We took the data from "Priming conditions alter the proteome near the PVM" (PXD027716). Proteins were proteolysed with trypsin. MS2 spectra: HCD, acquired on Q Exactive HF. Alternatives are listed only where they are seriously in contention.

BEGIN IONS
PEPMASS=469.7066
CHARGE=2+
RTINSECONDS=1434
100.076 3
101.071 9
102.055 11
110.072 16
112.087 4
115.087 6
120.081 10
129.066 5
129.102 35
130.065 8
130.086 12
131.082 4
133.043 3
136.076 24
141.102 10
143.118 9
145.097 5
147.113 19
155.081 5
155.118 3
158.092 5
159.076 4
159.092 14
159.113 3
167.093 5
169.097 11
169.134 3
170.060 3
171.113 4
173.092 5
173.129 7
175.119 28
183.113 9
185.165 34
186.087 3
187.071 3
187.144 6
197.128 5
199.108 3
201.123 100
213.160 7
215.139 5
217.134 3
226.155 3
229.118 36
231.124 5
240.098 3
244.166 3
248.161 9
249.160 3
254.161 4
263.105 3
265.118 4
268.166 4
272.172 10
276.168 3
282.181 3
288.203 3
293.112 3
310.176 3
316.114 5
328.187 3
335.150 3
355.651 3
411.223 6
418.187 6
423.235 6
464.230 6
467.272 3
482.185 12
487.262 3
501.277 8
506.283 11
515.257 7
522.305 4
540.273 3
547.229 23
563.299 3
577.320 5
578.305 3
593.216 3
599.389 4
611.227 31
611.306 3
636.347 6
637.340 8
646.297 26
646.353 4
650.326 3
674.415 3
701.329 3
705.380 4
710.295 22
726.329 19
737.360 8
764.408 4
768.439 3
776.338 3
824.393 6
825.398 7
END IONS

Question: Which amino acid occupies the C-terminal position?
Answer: Arginine (R).

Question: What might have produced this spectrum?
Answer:
1. DLVEM[+15.9949]C[+57.0215]R	0.99

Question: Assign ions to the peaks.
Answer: [(102.055, "immonium E"), (112.087, "immonium R-17"), (133.043, "immonium C(cam)"), (158.092, "y1-17"), (175.119, "y1"), (201.123, "a2"), (229.118, "b2"), (310.176, "b3-18"), (328.187, "b3"), (335.150, "y2"), (355.651, "y5^2"), (418.187, "y3-64"), (482.185, "y3"), (547.229, "y4-64"), (593.216, "y4-18"), (611.227, "y4"), (646.297, "y5-64"), (710.295, "y5")]
Apparently also in the isolation window: TRQEWESAGQQAPHPR/4 at m/z 470.23, with y2 272.172, y4 506.283, b4 515.257, y5 577.320, y6 705.380